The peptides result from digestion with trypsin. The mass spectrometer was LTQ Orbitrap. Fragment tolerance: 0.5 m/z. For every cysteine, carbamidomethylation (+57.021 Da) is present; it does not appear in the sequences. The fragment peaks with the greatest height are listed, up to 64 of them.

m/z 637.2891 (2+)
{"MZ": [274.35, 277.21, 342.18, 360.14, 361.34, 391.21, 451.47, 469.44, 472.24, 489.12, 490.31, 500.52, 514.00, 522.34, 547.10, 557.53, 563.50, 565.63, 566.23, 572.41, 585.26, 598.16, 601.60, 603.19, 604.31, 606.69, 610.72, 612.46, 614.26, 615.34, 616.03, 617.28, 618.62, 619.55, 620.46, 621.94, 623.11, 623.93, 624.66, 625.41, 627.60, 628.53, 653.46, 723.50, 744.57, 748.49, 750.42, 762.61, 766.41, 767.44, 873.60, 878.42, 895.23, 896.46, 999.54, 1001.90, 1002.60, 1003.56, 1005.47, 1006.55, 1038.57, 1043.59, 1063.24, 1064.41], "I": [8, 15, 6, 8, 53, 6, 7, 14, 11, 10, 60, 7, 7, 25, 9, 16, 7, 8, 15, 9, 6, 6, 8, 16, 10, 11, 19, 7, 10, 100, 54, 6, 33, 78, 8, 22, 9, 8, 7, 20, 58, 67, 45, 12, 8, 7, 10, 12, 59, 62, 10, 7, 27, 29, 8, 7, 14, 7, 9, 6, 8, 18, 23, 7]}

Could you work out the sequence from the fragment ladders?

In neutral form, the 2+ precursor at m/z 637.2891 has a mass of 1272.564 Da.

From the C-terminus, the y series, with water plus one proton (19.018) as its origin:
y2 274.35: +255.33 = a mass that would fit R + V
y3 361.34: +86.99 = S
y4 490.31: +128.97 = E
y5 653.46: +163.15 = Y
y6 767.44: +113.98 = N
y7 896.46: +129.02 = E
y8 1043.59: +147.13 = F
End of the y ladder to MH+: 229.98 = a mass that would fit D + D, or E + T, or M + V

That gives [229.98 Da]FENYES[255.33 Da]; these steps do not settle the rest.

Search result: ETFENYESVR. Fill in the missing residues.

- ET: calculated 230.090, observed 229.98
- VR: calculated 255.170, observed 255.33
Total: 1272.562 Da calculated, 1272.564 Da from the precursor.

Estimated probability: 99%
Matched peaks: 274.35: y2, 360.14: b3-H2O, 361.34: y3, 472.24: y4-H2O, 490.31: y4, 522.34: y8++, 628.53: precursor-H2O++, 653.46: y5, 750.42: y6-NH3, 766.41: b6-H2O, 767.44: y6, 878.42: y7-H2O, 896.46: y7, 1043.59: y8